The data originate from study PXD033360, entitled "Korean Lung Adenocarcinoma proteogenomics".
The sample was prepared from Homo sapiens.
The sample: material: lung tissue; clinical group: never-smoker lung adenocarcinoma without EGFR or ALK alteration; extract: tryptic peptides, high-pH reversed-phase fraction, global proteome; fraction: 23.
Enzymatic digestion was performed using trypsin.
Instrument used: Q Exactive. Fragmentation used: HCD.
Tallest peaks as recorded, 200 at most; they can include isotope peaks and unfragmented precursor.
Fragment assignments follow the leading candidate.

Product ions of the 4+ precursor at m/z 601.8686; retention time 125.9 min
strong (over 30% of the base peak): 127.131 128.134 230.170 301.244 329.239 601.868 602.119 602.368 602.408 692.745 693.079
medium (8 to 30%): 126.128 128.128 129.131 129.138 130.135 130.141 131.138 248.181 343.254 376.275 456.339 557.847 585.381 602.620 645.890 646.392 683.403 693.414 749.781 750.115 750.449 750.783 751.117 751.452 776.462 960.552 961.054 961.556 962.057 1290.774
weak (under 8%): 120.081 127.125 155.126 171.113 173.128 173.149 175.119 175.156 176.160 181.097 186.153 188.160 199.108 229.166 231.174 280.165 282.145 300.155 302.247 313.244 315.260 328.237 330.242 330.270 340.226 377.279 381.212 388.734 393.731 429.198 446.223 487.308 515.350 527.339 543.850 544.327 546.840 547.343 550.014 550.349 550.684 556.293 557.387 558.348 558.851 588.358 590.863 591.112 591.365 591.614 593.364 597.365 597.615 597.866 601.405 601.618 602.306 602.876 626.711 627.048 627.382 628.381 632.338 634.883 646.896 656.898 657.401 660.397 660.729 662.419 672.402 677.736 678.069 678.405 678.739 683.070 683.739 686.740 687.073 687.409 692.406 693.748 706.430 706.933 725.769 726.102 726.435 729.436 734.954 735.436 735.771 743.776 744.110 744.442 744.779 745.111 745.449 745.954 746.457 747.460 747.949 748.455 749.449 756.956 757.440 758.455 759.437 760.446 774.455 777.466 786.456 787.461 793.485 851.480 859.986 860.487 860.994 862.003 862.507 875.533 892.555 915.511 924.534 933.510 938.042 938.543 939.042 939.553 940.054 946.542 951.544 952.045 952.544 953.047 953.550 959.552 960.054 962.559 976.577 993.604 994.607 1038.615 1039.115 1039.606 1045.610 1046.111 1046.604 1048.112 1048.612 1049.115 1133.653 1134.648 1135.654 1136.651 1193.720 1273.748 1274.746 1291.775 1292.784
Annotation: 120.081 (F immonium); 126.128 (tag reporter); 127.125 (tag reporter); 127.131 (tag reporter); 128.128 (tag reporter); 128.134 (tag reporter); 129.131 (tag reporter); 129.138 (tag reporter); 130.135 (tag reporter); 130.141 (tag reporter); 131.138 (tag reporter); 171.113 (internal PT-28); 181.097 (internal PT-18); 199.108 (internal PT); 230.170 (tag ion); 231.174 (tag ion isotope); 282.145 (internal PTT-18); 300.155 (internal PTT); 301.244 (a(1)); 302.247 (a(1) isotope); 329.239 (b(1)); 330.242 (b(1) isotope); 340.226 (y(3)^2); 376.275 (y(1)); 377.279 (y(1) isotope); 388.734 (y(4)-17^2); 429.198 (internal PTTE); 487.308 (internal EK[TMT6plex]); 515.350 (y(2)-17); 527.339 (b(3)); 546.840 (y(7)^2); 547.343 (y(7)^2 isotope); 550.014 (y(10)^3); 550.349 (y(10)^3 isotope); 550.684 (y(10)^3 2nd isotope); 557.847 (b(6)^2); 558.348 (b(6)^2 isotope); 558.851 (b(6)^2 2nd isotope); 588.358 (y(8)-18^2); 597.365 (y(8)^2); 597.615 (parent-17^4); 597.866 (parent-17^4 isotope); 601.868 (parent^4); 602.119 (parent^4 isotope); 602.368 (parent^4 2nd isotope); 602.620 (parent^4 3rd isotope); 626.711 (y(12)^3); 627.048 (y(12)^3 isotope); 627.382 (y(12)^3 2nd isotope); 628.381 (b(4)); 645.890 (y(9)^2); 646.392 (y(9)^2 isotope); 646.896 (y(9)^2 2nd isotope); 656.898 (b(8)^2); 657.401 (b(8)^2 isotope); 660.397 (y(13)^3); 660.729 (y(13)^3 isotope); 662.419 (y(3)-17); 692.745 (y(14)^3); 693.079 (y(14)^3 isotope); 693.414 (y(14)^3 2nd isotope); 693.748 (y(14)^3 3rd isotope); 706.430 (b(9)^2); 706.933 (b(9)^2 isotope); 747.949 (b(10)-18^2); 748.455 (b(10)-18^2 isotope); 756.956 (b(10)^2); 776.462 (y(4)-17); 777.466 (y(4)-17 isotope); 786.456 (internal PTTEK[TMT6plex]); 787.461 (internal PTTEK[TMT6plex] isotope); 793.485 (y(4)); 875.533 (y(5)-17); 892.555 (y(5)); 976.577 (y(6)-17); 993.604 (y(6)); 994.607 (y(6) isotope); 1038.615 (y(14)^2); 1039.115 (y(14)^2 isotope); 1193.720 (y(8)); 1273.748 (y(9)-17); 1274.746 (y(9)-17 isotope); 1290.774 (y(9)); 1291.775 (y(9) isotope); 1292.784 (y(9) 2nd isotope)
Call: [TMT6plex]-VPTTEK[TMT6plex]PTVTVNFRK[TMT6plex]
Probability: 99%
Mods: a TMT 6/10/11-plex tag on the N-terminus, a TMT 6/10/11-plex tag on K6 and a TMT 6/10/11-plex tag on K15 | Molecular formula: C101[13C]12H189N24[15N]3O29 | Bonds covered: 13 of 14 | Protein: Eukaryotic translation initiation factor 4 gamma 1 (EIF4G1, Q04637) | Taxon: Homo sapiens | Precursor neutral mass: 2403.445 Da | Order not fixed by the main ion series: F13-R14